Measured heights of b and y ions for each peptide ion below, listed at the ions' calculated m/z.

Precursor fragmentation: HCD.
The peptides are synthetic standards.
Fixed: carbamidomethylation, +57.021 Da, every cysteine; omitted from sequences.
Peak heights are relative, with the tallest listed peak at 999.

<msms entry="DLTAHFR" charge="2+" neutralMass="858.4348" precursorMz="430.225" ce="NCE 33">
<Mz>175.119 229.118 265.645 316.169 322.187 330.166 372.711 459.246 530.283 631.331 744.415</Mz>
<h>255 231 114 143 239 37 23 382 515 999 14</h>
<ann>"y1" "b2" "y4(2+)" "y5(2+)" "y2" "b3" "y6(2+)" "y3" "y4" "y5" "y6"</ann>
</msms>

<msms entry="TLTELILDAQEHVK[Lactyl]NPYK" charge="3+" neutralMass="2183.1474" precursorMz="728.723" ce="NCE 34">
<Mz>147.113 215.139 310.176 316.187 407.229 445.229 479.261 521.272 558.313 643.330 700.844 721.388 757.386 813.928 820.456 870.470 957.515 970.546 985.515 1086.558 1214.616 1285.654 1400.680 1513.765</Mz>
<h>236 999 142 154 480 93 68 222 51 207 193 321 369 313 202 138 300 173 47 208 134 162 237 244</h>
<ann>"y1" "b2" "y2" "b3" "y3" "b4" "y7(2+)" "y4" "b5" "y10(2+)" "y11(2+)" "y5" "y12(2+)" "y13(2+)" "y6" "y14(2+)" "y7" "b9" "y16(2+)" "y8" "y9" "y10" "y11" "y12"</ann>
</msms>

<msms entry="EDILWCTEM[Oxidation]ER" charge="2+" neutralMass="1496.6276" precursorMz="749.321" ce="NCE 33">
<Mz>175.119 245.077 304.162 358.161 451.197 471.245 681.287</Mz>
<h>693 999 115 732 138 116 421</h>
<ann>"y1" "b2" "y2" "b3" "y3" "b4" "y5"</ann>
</msms>

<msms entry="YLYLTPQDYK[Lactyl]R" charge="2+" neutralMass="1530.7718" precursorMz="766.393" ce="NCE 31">
<Mz>175.119 277.155 375.235 439.722 440.218 490.246 538.298 546.788 553.302 628.320 653.325 654.350 781.384 878.437 979.484 1092.568 1255.632</Mz>
<h>175 780 12 140 302 70 76 15 44 7 143 32 35 999 435 287 111</h>
<ann>"y1" "b2" "y2" "y6(2+)" "b3" "y7(2+)" "y3" "y8(2+)" "b4" "y9(2+)" "y4" "b5" "y5" "y6" "y7" "y8" "y9"</ann>
</msms>

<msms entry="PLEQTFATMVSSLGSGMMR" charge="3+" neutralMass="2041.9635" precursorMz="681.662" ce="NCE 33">
<Mz>175.119 211.144 306.159 340.187 376.183 437.200 468.245 494.221 569.293 581.253 638.275 716.361 751.359 787.398 838.391 888.446 925.423 1019.487 1024.491 1118.555 1155.532 1256.580</Mz>
<h>115 47 25 76 10 31 132 121 95 191 999 72 197 98 256 229 542 135 130 23 21 16</h>
<ann>"y1" "b2" "y2" "b3" "y7(2+)" "y3" "b4" "y4" "b5" "y5" "y6" "b6" "y7" "b7" "y8" "b8" "y9" "b9" "y10" "b10" "y11" "y12"</ann>
</msms>

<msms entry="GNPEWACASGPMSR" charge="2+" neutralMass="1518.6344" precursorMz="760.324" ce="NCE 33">
<Mz>172.072 175.119 262.151 269.124 393.191 398.167 433.186 490.244 547.266 561.745 584.246 634.298 655.283 674.792 705.335 865.365 886.351 936.403 1122.482 1251.525 1348.577</Mz>
<h>76 166 42 62 59 65 8 107 244 27 52 305 37 219 333 736 9 999 855 213 110</h>
<ann>"b2" "y1" "y2" "b3" "y3" "b4" "y8(2+)" "y4" "y5" "y10(2+)" "b5" "y6" "b6" "y12(2+)" "y7" "y8" "b8" "y9" "y10" "y11" "y12"</ann>
</msms>

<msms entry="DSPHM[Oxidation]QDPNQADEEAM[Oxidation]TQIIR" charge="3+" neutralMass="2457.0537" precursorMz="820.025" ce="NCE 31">
<Mz>175.119 203.066 288.203 300.119 401.287 437.178 519.701 529.346 583.730 584.213 619.249 630.393 646.811 676.762 710.840 777.429 827.299 848.466 977.508 1038.395 1106.551 1221.578 1292.615 1352.517</Mz>
<h>639 60 225 10 301 28 91 33 131 81 98 42 32 79 37 999 258 210 77 123 74 252 217 14</h>
<ann>"y1" "b2" "y2" "b3" "y3" "b4" "b9(2+)" "y4" "b10(2+)" "b5" "b11(2+)" "y5" "y11(2+)" "b12(2+)" "y12(2+)" "y6" "b7" "y7" "y8" "b9" "y9" "y10" "y11" "b12"</ann>
</msms>

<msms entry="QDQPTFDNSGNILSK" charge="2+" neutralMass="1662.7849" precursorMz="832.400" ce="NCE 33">
<Mz>147.113 234.145 244.093 347.229 372.151 460.313 469.204 631.377 646.828 718.409 832.452 947.479 1094.548 1195.595 1292.648</Mz>
<h>106 121 125 120 107 25 21 29 49 34 999 67 84 46 264</h>
<ann>"y1" "y2" "b2" "y3" "b3" "y4" "b4" "y6" "y12(2+)" "y7" "y8" "y9" "y10" "y11" "y12"</ann>
</msms>

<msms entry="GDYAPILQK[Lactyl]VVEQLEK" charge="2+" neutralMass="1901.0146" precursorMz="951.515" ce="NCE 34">
<Mz>147.113 173.056 276.155 336.119 389.239 407.156 504.209 517.298 586.830 617.293 643.372 646.341 730.377 745.409 748.440 783.959 844.477 858.436 1044.594 1058.552 1157.620 1172.652 1285.736 1398.820 1495.873 1566.910</Mz>
<h>154 61 156 999 193 172 134 263 12 73 34 382 45 503 188 20 466 18 495 28 70 344 569 124 612 31</h>
<ann>"y1" "b2" "y2" "b3" "y3" "b4" "b5" "y4" "y9(2+)" "b6" "y10(2+)" "y5" "b7" "y6" "y12(2+)" "y13(2+)" "y7" "b8" "y8" "b9" "b10" "y9" "y10" "y11" "y12" "y13"</ann>
</msms>